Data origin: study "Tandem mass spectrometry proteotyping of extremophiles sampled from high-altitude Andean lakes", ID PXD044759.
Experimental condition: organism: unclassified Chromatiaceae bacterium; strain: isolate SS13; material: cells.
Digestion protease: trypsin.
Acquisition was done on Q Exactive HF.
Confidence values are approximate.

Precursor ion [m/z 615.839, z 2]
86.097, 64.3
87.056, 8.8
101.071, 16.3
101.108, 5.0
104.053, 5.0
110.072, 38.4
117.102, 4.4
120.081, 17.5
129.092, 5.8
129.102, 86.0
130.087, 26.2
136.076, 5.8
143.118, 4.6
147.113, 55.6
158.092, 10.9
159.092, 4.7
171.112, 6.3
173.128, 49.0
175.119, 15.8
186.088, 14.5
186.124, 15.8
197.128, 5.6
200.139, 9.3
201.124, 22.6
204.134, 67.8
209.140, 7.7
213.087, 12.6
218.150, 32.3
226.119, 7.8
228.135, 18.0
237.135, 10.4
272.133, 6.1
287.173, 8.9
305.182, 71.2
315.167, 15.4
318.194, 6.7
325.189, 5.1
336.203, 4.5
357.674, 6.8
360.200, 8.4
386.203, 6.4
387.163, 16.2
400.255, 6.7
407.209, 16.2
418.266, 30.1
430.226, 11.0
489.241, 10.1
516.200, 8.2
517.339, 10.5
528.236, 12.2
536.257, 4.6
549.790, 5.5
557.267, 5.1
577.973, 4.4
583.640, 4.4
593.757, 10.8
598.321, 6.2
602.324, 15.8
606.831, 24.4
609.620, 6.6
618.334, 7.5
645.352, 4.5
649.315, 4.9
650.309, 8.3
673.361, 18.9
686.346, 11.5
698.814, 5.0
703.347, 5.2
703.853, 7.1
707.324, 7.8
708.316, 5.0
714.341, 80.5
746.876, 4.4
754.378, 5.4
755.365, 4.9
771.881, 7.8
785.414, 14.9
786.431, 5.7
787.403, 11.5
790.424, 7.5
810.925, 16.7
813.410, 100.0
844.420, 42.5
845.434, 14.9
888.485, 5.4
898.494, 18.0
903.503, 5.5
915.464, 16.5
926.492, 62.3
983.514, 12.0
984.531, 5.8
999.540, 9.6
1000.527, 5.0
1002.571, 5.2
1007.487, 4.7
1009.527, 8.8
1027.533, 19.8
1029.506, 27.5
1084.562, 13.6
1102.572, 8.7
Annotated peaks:
147.113 → y_1+ +K
204.134 → y_2+ +G
305.182 → y_3+ +T
418.266 → y_4+ +L
517.339 → y_5+ +V
272.133 → b_2+ +RD
387.163 → b_3+ +D
516.200 → b_4+ +E
714.341 → b_6+ +VV
357.674 → b_6++
813.410 → b_7+ +V
407.209 → b_7++
926.492 → b_8+ +L
1027.533 → b_9+ +T
1084.562 → b_10+ +G
129.102 → y_1-H2O+
130.087 → y_1-NH3+
186.124 → y_2-H2O+
287.173 → y_3-H2O+
400.255 → y_4-H2O+
1009.527 → b_9-H2O+
686.346 → a_6+
785.414 → a_7+
898.494 → a_8+
999.540 → a_9+
606.831 → p-H2O++
86.097 → imm(L/I)
101.108 → imm(K)
Shortlist:
  RDDEVVVLTGK	high, 99%
Modifications: none; Calculated mass: 1229.6616 Da; Matched intensity: 53%; Residues whose order the peaks leave open: R1-D2